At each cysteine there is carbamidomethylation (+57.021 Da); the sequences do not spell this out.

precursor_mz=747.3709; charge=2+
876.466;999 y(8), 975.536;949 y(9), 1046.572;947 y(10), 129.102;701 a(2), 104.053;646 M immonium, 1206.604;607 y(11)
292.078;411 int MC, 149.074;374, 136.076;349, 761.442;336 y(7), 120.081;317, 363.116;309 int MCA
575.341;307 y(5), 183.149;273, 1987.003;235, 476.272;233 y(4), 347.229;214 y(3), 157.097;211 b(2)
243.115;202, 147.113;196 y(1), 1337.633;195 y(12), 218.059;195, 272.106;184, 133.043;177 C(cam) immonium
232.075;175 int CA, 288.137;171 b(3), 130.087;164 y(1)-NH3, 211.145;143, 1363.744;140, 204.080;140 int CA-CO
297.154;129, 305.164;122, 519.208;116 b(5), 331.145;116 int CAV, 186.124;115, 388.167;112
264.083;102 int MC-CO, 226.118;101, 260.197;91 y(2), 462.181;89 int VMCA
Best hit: GVMCAVDSVVESLK
Posterior probability: 99%
Modifications: only the fixed ones
Intensity explained: 74%
Protein match: Heat shock protein 60 (NEMVEDRAFT_v1g178049, A7RHS7)
Location: 153-166
Observed mass: 1492.727 Da
Residues whose order the peaks leave open: G1-V2, S8-V9

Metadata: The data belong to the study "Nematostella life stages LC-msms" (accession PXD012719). Material from Nematostella vectensis was analysed. The digesting enzyme was trypsin. Measured on Q Exactive. Where isotope peaks gave a fragment's charge, it was converted to its singly charged m/z.